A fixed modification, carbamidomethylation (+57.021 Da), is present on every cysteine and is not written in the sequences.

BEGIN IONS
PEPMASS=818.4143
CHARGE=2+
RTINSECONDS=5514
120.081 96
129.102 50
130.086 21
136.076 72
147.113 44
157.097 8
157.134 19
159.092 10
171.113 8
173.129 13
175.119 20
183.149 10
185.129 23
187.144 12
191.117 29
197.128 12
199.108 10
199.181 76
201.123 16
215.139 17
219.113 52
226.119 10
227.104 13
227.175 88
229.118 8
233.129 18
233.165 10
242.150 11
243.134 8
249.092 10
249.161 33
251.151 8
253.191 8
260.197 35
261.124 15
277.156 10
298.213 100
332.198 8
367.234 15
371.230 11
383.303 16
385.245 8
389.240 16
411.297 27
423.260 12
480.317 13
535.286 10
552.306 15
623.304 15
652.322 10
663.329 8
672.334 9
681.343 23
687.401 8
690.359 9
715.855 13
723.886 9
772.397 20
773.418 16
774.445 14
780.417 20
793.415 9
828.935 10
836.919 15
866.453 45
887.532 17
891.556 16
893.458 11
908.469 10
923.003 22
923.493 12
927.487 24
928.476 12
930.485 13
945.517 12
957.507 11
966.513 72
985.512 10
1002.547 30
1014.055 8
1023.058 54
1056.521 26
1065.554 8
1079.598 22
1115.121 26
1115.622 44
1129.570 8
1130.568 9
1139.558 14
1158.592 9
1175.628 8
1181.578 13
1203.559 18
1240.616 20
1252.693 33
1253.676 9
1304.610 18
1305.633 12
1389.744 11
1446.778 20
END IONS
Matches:
#1 FALTM(+15.99)EFVEEYLK: 0.90
Modified residues: oxidation on M5
Molecular formula: C77H114N14O23S
Intensity explained: 29%
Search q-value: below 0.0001
Protein: Inositol 1,4,5-trisphosphate-gated calcium channel ITPR2 (ITPR2, Q14571)
Observed mass: 1634.814 Da
Matched peaks:
y1 +K 147.113
y2 +L 260.197
y3 +Y 423.260
y4 +E 552.306
y5 +E 681.343
y6 +V 780.417
y7 +F 927.487
y8 +E 1056.521
y9 +M(+15.99) 1203.559
y10 +T 1304.610
b2 +FA 219.113
b3 +L 332.198
y1-H2O 129.102
y1-NH3 130.086
y5-H2O 663.329
y9-CH4SO 1139.558
y10-CH4SO 1240.616
a2 191.117
immonium F 120.081
immonium Y 136.076

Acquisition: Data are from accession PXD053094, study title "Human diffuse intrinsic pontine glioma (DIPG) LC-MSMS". Sample organism: Homo sapiens. Sample conditions: material: anti-Flag immunoprecipitate from whole-cell lysate; extract: Flag affinity pull-down, SDS-PAGE gel bands. Digested with trypsin. Instrument = Q Exactive HF; fragmentation = HCD.